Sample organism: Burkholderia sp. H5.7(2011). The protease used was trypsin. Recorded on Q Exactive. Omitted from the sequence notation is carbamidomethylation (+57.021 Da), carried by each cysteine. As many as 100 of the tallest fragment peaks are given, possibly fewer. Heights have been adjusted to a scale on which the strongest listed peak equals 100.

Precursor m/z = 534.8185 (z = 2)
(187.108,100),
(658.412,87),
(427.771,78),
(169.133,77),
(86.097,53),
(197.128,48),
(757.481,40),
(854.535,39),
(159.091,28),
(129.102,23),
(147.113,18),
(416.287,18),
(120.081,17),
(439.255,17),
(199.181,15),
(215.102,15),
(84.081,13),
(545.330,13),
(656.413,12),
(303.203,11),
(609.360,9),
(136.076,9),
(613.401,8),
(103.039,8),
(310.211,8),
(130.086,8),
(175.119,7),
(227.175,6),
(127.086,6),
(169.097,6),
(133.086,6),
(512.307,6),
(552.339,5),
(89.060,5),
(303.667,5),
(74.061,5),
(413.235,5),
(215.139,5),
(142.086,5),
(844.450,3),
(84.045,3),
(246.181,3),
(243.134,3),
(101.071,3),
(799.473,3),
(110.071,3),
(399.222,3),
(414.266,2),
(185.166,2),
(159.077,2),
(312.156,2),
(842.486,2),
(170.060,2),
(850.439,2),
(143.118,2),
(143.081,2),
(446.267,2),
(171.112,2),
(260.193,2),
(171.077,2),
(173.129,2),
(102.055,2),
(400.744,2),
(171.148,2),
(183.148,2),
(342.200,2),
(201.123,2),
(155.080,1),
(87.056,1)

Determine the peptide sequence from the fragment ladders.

In neutral form, the 2+ precursor at m/z 534.8185 has a mass of 1067.622 Da.

y series, reading in from the C-terminus, initial value water plus a proton (19.018):
y1 147.113: +128.095 = K
y2 246.181: +99.068 = V
y3 303.203: +57.022 = G
y4 416.287: +113.084 = L/I
y5 545.330: +129.043 = E
y6 658.412: +113.082 = L/I
y7 757.481: +99.069 = V
y8 854.535: +97.054 = P
Step from the final y ion to the whole peptide (MH+): 214.09 = maybe D + V; order not shown

b series, reading in from the N-terminus, initial value a proton (1.007):
b2 215.102: +214.095 = maybe D + V; order not shown
b3 312.156: +97.054 = P

These steps get as far as [214.095]PVLELGVK, leaving the gaps open. Leu and Ile weigh the same, so both are written L.

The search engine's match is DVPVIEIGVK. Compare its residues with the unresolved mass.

DV accounts for the 214.095 gap (calc. 214.095).
The whole peptide comes to 1067.623 Da, against 1067.622 measured.

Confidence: very high
Fragment assignments: y1 = 147.113 | y2 = 246.181 | y3 = 303.203 | y4 = 416.287 | y5 = 545.330 | y6 = 658.412 | y7 = 757.481 | y8 = 854.535 | y8++ = 427.771 | b2 = 215.102 | b3 = 312.156 | y1-H2O = 129.102 | y1-NH3 = 130.086 | a2 = 187.108 | IG-CO internal = 143.118 | VP-CO internal = 169.133 | IG internal = 171.112 | VP internal = 197.128 | IE-CO internal = 215.139 | IE internal = 243.134 | PVI internal = 310.211 | VIE internal = 342.200 | EIGV internal = 399.222 | PVIE internal = 439.255 | PVIEI internal = 552.339 | PVIEIG internal = 609.360 | imm. E-H2O = 84.045 | imm. K-NH3 = 84.081 | imm. L/I = 86.097 | imm. E = 102.055